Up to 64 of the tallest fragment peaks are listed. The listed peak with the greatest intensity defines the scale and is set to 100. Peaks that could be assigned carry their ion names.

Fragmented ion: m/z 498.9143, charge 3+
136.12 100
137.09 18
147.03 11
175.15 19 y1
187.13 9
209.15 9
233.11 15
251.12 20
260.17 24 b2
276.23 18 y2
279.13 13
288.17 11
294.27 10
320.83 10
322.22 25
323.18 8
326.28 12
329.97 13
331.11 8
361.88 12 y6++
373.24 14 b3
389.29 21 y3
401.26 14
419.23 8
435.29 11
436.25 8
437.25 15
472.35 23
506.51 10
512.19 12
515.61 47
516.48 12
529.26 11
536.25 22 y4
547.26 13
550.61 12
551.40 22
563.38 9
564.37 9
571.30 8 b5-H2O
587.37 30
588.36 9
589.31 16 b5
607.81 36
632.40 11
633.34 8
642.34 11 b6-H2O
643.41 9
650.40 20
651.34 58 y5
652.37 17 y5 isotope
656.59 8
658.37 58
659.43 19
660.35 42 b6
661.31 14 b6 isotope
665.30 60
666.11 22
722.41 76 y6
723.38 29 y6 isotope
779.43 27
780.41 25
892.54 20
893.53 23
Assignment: MQITDAIADM(+15.99)LTR
Confidence: almost certain
Modifications: oxidation on M10 | Molecular formula: C61H107N17O22S2 | Calculated monoisotopic mass: 1493.7218 Da | Bonds covered: 10 of 12 | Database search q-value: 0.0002 | From protein: Small ribosomal subunit protein uS8 (rpsH, B8I7Z3) | Location: 1-13 | Taxon: Ruminiclostridium cellulolyticum | Precursor neutral mass: 1493.721 Da

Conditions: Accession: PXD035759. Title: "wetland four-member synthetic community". Recorded for this sample: organism: Ruminiclostridium cellulolyticum + Desulfovibrio vulgaris + Methanospirillum hungatei + Methanosaeta concilii; strain: H10 + Hildenborough + JF-1 + GP6; material: cells (quad-culture cell pellet); medium: modified VM medium with 10 g/L cellulose. Proteolytic enzyme: trypsin. Spectra from LTQ Orbitrap Elite, fragmentation method HCD. Fragment masses are of low resolution, good to about 0.5 m/z.